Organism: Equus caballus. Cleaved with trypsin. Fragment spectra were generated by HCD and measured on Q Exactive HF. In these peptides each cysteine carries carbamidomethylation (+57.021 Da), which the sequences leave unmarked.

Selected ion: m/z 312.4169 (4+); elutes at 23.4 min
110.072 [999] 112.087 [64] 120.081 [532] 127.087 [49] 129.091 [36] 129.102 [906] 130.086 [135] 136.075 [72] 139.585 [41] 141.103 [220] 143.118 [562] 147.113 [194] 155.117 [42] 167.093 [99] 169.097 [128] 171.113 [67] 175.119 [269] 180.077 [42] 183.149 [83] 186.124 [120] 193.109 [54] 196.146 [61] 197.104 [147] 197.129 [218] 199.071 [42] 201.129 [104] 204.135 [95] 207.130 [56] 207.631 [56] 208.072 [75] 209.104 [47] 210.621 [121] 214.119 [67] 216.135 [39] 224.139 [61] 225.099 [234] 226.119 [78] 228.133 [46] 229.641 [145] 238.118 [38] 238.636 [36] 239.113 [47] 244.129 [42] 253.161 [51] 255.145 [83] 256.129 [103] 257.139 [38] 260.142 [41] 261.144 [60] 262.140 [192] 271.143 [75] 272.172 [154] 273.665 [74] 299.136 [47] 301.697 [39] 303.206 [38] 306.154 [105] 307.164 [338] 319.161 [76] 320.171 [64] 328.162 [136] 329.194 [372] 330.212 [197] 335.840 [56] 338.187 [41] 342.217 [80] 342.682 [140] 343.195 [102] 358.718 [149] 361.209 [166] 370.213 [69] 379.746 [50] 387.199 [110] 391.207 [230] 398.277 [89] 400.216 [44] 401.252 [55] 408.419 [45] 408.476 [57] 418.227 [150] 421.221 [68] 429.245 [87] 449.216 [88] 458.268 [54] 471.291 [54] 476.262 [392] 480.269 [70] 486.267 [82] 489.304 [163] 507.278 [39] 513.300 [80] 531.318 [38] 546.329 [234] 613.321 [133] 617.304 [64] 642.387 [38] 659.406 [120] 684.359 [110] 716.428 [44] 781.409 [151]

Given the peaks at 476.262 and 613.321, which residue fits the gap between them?
The distance between the peaks is 137.059, which fits the residue mass of histidine (H), 137.059.

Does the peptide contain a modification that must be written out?
No, none.

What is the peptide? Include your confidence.
#1 QLSHPAHFGPR [0.99]

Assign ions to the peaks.
imm. H = 110.072 | imm. R-NH3 = 112.087 | imm. F = 120.081 | y1 = 175.119 | b2-H2O = 224.139 | y4++ = 238.636 | y2-NH3 = 255.145 | y7+++ = 261.144 | y2 = 272.172 | int. HPA = 306.154 | y5++ = 307.164 | y3 = 329.194 | y9+++ = 335.840 | y6++ = 342.682 | y7++ = 391.207 | b4-NH3 = 449.216 | y4 = 476.262 | y5 = 613.321 | b6-NH3 = 617.304 | y6 = 684.359 | y7 = 781.409

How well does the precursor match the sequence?
The calculated value is m/z 312.4164, and the resulting error is +1.4 ppm.

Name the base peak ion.
The ion imm. H accounts for m/z 110.072: the immonium ion of histidine.

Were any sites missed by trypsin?
No missed sites.